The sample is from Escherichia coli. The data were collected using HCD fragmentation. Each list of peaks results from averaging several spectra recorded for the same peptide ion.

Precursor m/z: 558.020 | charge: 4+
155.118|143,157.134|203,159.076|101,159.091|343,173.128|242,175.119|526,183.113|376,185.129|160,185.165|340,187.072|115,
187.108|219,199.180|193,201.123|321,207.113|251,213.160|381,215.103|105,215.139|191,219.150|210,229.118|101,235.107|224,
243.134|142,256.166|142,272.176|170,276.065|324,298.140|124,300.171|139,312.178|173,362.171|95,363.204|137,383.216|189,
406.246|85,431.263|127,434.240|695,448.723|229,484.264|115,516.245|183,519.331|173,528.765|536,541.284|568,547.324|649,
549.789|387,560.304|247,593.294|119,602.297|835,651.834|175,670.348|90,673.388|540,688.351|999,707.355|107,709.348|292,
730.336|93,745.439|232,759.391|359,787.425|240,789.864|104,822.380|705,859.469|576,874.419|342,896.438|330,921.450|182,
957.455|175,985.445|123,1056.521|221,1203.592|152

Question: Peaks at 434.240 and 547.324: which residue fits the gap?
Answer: Here the gap is 113.084, a match for leucine or isoleucine (L/I) with its residue mass of 113.084.

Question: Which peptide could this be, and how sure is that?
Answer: KYAALCD[Carbamidomethyl]VFVM[Carbamidomethyl]DAFGTAHR 0.98

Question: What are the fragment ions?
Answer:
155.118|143 [?],157.134|203 [?],159.076|101 [?],159.091|343 [?],173.128|242 [?],175.119|526 [y1],183.113|376 [?],185.129|160 [?],185.165|340 [?],187.072|115 [?],
187.108|219 [?],199.180|193 [?],201.123|321 [?],207.113|251 [?],213.160|381 [?],215.103|105 [?],215.139|191 [?],219.150|210 [?],229.118|101 [?],235.107|224 [?],
243.134|142 [?],256.166|142 [internal AAL],272.176|170 [?],276.065|324 [?],298.140|124 [?],300.171|139 [?],312.178|173 [y2],362.171|95 [?],363.204|137 [b3],383.216|189 [y3],
406.246|85 [a4],431.263|127 [?],434.240|695 [b4],448.723|229 [?],484.264|115 [y4],516.245|183 [?],519.331|173 [a5],528.765|536 [?],541.284|568 [y5],547.324|649 [b5],
549.789|387 [?],560.304|247 [?],593.294|119 [?],602.297|835 [?],651.834|175 [?],670.348|90 [y6-H2O],673.388|540 [?],688.351|999 [y6],707.355|107 [?],709.348|292 [?],
730.336|93 [?],745.439|232 [?],759.391|359 [y7],787.425|240 [?],789.864|104 [?],822.380|705 [b7],859.469|576 [?],874.419|342 [y8],896.438|330 [?],921.450|182 [b8],
957.455|175 [?],985.445|123 [?],1056.521|221 [?],1203.592|152 [?]

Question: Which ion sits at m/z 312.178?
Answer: What appears at m/z 312.178 is y2, namely the last 2 residues (HR), charge 1+.

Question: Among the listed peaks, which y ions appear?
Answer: y1, y2, y3, y4, y5, y6, y7 and y8.

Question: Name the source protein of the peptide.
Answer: Phosphoglycerate kinase (pgk, P0A799), residues 128 to 146.

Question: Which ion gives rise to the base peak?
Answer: m/z 688.351 represents y6, namely the last 6 residues (FGTAHR), charge 1+.